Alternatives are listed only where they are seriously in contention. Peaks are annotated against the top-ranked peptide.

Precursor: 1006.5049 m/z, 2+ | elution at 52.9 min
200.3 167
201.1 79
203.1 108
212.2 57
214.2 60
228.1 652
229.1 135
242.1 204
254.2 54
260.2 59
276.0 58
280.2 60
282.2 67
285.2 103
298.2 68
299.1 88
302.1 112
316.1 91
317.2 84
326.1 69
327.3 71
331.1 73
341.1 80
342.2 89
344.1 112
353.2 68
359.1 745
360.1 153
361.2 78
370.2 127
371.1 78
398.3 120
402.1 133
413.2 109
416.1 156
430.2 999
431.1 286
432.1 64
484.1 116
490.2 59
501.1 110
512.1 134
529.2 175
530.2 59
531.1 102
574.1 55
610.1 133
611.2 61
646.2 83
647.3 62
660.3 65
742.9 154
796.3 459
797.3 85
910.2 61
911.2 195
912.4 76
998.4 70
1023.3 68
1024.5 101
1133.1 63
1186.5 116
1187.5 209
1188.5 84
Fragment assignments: {"430.2": "b4+", "359.1": "b3+", "228.1": "b2+", "796.3": "y8+", "431.1": "b4+ isotope", "529.2": "b5+", "360.1": "b3+ isotope", "512.1": "b5-NH3+ or y10++", "402.1": "a4+", "610.1": "y6+", "1186.5": "y11+", "302.1": "y3-NH3+", "501.1": "a5+", "413.2": "b4-NH3+", "342.2": "b3-NH3+", "797.3": "y8+ isotope", "341.1": "b3-H2O+", "331.1": "a3+", "611.2": "y6+ isotope", "910.2": "y9+", "214.2": "y2-H2O+", "530.2": "b5+ isotope"}
Possible sequences:
#1 NIMAVPTVYLNGESFGSGR	99%
Formula: C88H138N24O28S; Calculated mass: 2010.9833 Da; Explained intensity: 55%; Cleavages seen: 8 of 18; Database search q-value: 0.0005; Source protein: NADH dehydrogenase (ahpF, P42974); Position in protein: 166-184; Species: Bacillus subtilis; Precursor neutral mass: 2010.995 Da; Residues the ladder does not order: N1-I2, P6-V8, Y9-L10, G12-E13, S14-R19

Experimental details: Derived from Bacillus subtilis subsp. subtilis NCIB 3610 = ATCC 6051 = DSM 10. The sample: strain: NCIB 3610; material: pellicle biofilm cells; time: 32 h. Proteins were digested with trypsin. Spectra were acquired by HCD fragmentation. Fragment tolerance: 0.5 m/z.